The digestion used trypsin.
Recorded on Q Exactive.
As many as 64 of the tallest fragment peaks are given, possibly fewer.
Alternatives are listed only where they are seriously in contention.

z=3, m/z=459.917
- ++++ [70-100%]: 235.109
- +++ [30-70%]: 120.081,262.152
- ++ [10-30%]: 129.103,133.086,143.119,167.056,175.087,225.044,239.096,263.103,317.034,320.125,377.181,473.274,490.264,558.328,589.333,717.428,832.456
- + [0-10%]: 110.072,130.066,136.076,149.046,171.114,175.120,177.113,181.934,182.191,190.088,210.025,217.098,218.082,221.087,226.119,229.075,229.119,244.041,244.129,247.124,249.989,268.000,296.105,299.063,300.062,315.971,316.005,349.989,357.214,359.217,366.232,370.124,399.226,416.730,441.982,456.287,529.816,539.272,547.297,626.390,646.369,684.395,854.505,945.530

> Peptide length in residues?
The peptide is 12 residues long.

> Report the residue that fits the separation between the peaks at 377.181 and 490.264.
Taking the difference yields 113.083, in agreement with leucine or isoleucine (L/I), residue mass 113.084.

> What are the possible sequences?
DFGLIDKVIDSR (prob. 99%)

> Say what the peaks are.
- 120.08: immonium F
- 143.12: GL-CO internal
- 171.11: GL internal
- 175.12: y1
- 229.12: ID internal
- 235.11: a2
- 244.13: DK internal
- 262.15: y2
- 263.10: b2
- 320.13: b3
- 357.21: IDK internal
- 359.22: y6 2+
- 377.18: y3
- 399.23: GLID internal
- 416.73: y7 2+
- 473.27: y8 2+
- 490.26: y4
- 529.82: y9 2+
- 558.33: y10 2+
- 589.33: y5
- 717.43: y6
- 832.46: y7